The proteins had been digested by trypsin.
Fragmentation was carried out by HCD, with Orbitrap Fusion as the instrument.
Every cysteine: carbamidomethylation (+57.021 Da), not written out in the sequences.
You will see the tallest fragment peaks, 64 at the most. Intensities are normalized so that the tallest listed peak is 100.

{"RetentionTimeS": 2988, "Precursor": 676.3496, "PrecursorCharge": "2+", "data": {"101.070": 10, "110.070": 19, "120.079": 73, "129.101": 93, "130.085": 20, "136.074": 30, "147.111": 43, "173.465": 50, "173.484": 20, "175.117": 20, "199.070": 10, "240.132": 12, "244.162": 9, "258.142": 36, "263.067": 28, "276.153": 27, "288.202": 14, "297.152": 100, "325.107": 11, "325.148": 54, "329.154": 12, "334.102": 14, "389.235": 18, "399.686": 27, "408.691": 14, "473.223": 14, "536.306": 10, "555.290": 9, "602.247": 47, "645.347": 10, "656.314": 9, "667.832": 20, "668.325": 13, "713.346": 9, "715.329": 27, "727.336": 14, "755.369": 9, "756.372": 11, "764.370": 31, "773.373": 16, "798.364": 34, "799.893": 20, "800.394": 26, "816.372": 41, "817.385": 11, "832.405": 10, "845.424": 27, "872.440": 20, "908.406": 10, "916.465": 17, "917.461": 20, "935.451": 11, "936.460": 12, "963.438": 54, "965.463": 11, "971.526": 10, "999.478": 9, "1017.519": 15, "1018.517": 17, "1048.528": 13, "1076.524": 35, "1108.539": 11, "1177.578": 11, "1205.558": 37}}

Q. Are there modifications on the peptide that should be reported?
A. None.

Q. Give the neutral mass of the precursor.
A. Result 1350.685 Da; calc: (m/z − 1.00728) × 2.

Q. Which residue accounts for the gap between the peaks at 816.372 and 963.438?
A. That is a gap of 147.066, so it matches phenylalanine (F) (residue mass 147.068).

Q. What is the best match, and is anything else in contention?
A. RGDASDITFLEK - high

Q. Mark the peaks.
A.
| m/z | ion |
|---|---|
| 147.111 | y1+ |
| 276.153 | y2+ |
| 389.235 | y3+ |
| 536.306 | y4+ |
| 329.154 | b3+ |
| 602.247 | b6+ |
| 715.329 | b7+ |
| 816.372 | b8+ |
| 408.691 | b8++ |
| 963.438 | b9+ |
| 1076.524 | b10+ |
| 1205.558 | b11+ |
| 129.101 | y1-H2O+ |
| 130.085 | y1-NH3+ |
| 258.142 | y2-H2O+ |
| 935.451 | y8-NH3+ |
| 798.364 | b8-H2O+ |
| 399.686 | b8-H2O++ |
| 473.223 | b9-H2O++ |
| 1048.528 | a10+ |
| 1177.578 | a11+ |
| 667.832 | p-NH3++ |
| 120.079 | immonium F |
| 936.460 | y8-NH3+ M+1 |
Likely co-fragmented peptide: M[+15.9949]DATAAELVEER, charge 2, m/z 675.81; its peaks: y1+ 175.117, b2+ 263.067, b3+ 334.102, y5+ 645.347, y7+ 845.424, y8+ 916.465